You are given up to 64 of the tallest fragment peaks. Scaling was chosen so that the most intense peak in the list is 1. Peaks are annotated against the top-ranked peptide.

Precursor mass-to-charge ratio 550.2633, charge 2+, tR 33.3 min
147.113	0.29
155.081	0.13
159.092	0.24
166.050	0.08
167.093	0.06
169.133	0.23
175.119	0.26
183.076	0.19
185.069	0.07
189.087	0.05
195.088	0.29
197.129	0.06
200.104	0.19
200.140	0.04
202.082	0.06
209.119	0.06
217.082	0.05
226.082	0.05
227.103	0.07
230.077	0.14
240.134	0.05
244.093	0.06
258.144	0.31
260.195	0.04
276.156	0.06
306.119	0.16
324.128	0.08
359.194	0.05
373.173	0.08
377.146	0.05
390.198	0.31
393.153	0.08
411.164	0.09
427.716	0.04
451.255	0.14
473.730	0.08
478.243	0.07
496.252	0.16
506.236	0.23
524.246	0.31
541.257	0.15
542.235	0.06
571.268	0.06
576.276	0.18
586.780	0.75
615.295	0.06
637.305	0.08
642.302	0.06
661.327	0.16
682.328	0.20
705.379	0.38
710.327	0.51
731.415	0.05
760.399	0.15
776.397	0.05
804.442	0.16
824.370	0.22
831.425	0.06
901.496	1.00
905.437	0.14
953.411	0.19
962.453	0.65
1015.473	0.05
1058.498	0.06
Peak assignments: y1 at 147.113 | y2 at 276.156 | y3 at 390.198 | y4 at 576.276 | y6 at 776.397 | y7 at 905.437 | y8 at 962.453 | b2 at 195.088 | b3 at 324.128 | b4 at 411.164 | b5 at 524.246 | b6 at 710.327 | b7 at 824.370 | b8 at 953.411 | y2-H2O at 258.144 | y3-NH3 at 373.173 | b3-H2O at 306.119 | b4-H2O at 393.153 | b5-H2O at 506.236 | a2 at 167.093 | a5 at 496.252 | a6 at 682.328 | precursor-H2O++ at 541.257 | int(ES-CO) at 189.087 | int(ES) at 217.082 | int(NE-H2O) at 226.082 | int(NE) at 244.093 | imm W at 159.092
ID: HGESLWNEK - 99%
Precursor error: +2.4 ppm; Bond coverage: 8 of 8; Observed mass: 1098.512 Da

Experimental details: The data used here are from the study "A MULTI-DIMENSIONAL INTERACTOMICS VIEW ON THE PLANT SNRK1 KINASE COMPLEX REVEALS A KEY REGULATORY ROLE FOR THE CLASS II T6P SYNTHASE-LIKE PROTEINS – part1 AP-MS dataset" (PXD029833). The sample was prepared from Arabidopsis thaliana. The proteins underwent trypsin digestion.